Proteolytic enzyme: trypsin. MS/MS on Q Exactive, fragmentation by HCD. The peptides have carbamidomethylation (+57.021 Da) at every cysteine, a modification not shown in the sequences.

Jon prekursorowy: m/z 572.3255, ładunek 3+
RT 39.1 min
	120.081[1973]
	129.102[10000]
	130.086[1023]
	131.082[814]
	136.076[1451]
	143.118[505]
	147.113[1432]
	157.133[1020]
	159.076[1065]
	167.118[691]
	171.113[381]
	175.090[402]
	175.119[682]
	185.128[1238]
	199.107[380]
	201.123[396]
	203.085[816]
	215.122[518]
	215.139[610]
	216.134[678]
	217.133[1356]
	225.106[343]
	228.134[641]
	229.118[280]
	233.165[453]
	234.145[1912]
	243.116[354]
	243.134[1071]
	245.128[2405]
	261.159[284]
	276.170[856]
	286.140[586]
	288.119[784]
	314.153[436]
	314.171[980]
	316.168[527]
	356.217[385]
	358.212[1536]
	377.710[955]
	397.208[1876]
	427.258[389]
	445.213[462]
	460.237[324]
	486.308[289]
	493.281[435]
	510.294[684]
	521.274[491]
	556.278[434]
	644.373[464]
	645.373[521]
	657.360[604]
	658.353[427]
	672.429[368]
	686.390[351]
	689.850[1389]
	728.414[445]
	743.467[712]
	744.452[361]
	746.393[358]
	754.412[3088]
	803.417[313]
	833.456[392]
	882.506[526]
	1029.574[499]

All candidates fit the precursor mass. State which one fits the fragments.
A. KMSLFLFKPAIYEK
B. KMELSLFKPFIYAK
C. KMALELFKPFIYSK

C.

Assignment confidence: near certain, 99%
Annotation: y1 (147.113), y2 (234.145), y3 (397.208), y3++ (199.107), y4 (510.294), y5 (657.360), y6 (754.412), y6++ (377.710), y7 (882.506), y8 (1029.574), y12++ (728.414), b6 (686.390), b7 (833.456), y1-H2O (129.102), y1-NH3 (130.086), y2-H2O (216.134), b2-NH3 (243.116), b3-NH3 (314.153), b5-NH3 (556.278), int. ALE (314.171), int. MAL (316.168), int. LEL (356.217), int. PFI (358.212), int. MALE (445.213), int. LFKP (486.308), int. PFIY (521.274), F immonium (120.081), Y immonium (136.076)